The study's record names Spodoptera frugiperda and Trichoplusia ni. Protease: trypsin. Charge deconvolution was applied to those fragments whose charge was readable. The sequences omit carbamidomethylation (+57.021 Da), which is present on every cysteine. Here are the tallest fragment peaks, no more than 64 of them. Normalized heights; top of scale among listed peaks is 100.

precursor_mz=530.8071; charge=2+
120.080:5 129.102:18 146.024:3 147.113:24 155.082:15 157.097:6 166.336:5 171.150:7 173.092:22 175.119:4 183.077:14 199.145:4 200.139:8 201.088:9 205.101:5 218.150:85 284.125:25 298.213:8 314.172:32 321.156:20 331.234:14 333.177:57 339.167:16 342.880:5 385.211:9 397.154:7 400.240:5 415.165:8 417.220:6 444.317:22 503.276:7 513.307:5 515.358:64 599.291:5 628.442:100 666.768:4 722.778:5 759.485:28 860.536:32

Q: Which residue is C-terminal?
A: Lysine, K.

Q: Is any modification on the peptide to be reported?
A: None.

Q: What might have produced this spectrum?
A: EATMLALIAK
Match probability: 99%

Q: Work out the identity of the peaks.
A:
628.44: y6
218.15: y2
515.36: y5
860.54: y8
759.49: y7
284.13: b3-H2O
147.11: y1
173.09: a2
444.32: y4
129.10: y1-H2O
183.08: b2-H2O
331.23: y3
201.09: b2
298.21: int LAL
415.17: b4-H2O
200.14: y2-H2O
417.22: int ATML
599.29: b6-H2O